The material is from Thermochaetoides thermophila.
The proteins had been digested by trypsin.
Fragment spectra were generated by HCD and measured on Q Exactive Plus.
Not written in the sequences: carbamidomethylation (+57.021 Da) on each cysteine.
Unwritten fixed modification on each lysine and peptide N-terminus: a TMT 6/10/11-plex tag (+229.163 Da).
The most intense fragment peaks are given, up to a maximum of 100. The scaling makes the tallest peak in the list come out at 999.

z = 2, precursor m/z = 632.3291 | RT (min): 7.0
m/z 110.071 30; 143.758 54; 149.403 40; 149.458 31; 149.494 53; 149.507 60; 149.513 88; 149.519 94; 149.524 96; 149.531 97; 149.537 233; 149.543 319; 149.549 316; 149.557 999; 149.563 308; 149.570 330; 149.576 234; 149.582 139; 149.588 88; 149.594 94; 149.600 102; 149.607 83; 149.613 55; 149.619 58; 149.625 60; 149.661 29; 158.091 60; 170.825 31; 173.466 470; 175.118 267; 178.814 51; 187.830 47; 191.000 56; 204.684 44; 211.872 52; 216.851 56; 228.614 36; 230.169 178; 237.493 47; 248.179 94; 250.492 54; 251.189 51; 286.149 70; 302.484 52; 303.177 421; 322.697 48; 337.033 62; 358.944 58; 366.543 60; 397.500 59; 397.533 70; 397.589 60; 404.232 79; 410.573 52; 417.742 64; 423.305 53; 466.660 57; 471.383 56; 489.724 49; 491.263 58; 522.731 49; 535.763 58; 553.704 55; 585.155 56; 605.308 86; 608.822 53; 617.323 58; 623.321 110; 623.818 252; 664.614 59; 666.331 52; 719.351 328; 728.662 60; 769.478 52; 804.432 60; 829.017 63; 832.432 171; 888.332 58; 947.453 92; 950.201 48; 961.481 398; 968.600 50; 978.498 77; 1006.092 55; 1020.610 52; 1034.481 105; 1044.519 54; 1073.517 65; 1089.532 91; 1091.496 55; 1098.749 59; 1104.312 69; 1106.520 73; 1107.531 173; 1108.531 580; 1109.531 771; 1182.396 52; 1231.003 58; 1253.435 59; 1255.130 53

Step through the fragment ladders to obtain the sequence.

The precursor appears at m/z 632.3291 with charge 2+; its neutral mass is 1262.644 Da.

In the y series, reading runs from the C-terminus and begins at water plus a proton (19.018):
y1 175.118: +156.100 = R
y2 303.177: +128.059 = Q
y? 947.453: +644.276 = unidentified residues
The whole peptide (MH+) lies 316.20 above the last y ion, matching S with the terminal +229.16

Here is the b series, read from the N-terminus and starting from a proton (1.007):
b2 404.232: +403.225 = a gap consistent with S + S, after taking off the terminal +229.16
b3 491.263: +87.031 = S
b4 605.308: +114.045 = N
b5 719.351: +114.043 = N
b6 832.432: +113.081 = L/I
b7 961.481: +129.049 = E
b8 1089.532: +128.051 = Q
From: last b ion; to: whole peptide (MH+ - H2O); difference: 156.11 = R

Given the precursor mass, the b ion at 404.232 and the y ion at 947.453 break bonds that are 87.03 apart: S

The peptide in the match is SSSNNIEQR, at 1262.642 Da by calculation. The steps do not tell L from I, so the letters chosen there are not shown by the ladders.

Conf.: near certain
Identified fragments:
  158.091 y1-NH3
  175.118 y1
  230.169 intact tag
  286.149 y2-NH3
  303.177 y2
  404.232 b2
  491.263 b3
  605.308 b4
  623.321 prec-H2O^2
  623.818 prec-NH3^2
  719.351 b5
  832.432 b6
  947.453 y8
  961.481 b7
  1089.532 b8